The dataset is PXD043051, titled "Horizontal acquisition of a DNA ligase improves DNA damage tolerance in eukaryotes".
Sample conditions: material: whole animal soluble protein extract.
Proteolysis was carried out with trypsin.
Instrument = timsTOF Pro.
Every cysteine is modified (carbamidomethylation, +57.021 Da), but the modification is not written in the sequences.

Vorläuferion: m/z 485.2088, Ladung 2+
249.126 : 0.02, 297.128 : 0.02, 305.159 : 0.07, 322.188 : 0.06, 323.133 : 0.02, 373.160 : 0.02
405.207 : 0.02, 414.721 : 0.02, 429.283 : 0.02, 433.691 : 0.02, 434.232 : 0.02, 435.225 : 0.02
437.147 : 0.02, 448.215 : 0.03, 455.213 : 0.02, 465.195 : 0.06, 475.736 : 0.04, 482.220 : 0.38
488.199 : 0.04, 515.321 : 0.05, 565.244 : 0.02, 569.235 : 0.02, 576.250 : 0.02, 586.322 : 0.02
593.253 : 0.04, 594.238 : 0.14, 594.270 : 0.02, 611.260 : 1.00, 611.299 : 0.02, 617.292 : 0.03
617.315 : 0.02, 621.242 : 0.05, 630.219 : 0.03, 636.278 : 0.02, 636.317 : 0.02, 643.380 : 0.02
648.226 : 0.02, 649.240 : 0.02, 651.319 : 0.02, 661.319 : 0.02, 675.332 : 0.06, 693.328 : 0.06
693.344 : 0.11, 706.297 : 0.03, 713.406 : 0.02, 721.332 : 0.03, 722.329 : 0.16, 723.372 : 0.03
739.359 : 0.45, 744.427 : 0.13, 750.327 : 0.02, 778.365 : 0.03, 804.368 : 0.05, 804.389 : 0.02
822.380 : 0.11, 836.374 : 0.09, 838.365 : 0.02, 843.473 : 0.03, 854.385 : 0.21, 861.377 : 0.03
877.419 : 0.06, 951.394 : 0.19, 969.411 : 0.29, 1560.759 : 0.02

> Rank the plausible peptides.
- DDKECFR (confident)

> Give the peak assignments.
{"y4-H2O++": 297.128, "y2-NH3": 305.159, "y2": 322.188, "internal-ECF": 437.147, "y3-NH3": 465.195, "y3": 482.220, "b4": 488.199, "internal-KECF": 565.244, "y4-H2O": 593.253, "y4-NH3": 594.238, "y4": 611.260, "b5-H2O": 630.219, "b5": 648.226, "y5-NH3": 722.329, "y5": 739.359, "y6-H2O": 836.374, "y6": 854.385, "parent": 969.411}

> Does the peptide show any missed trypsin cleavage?
1, namely after K3.

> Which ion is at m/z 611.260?
The ion y4 accounts for m/z 611.260: the last 4 residues (ECFR), charge 1+.

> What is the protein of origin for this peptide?
Hepatocyte growth factor-regulated tyrosine kinase substrate (EDS130_LOCUS13256, A0A813SXK6, Adineta ricciae), residues 164 to 170; the same sequence is also encoded elsewhere (other genes: 5).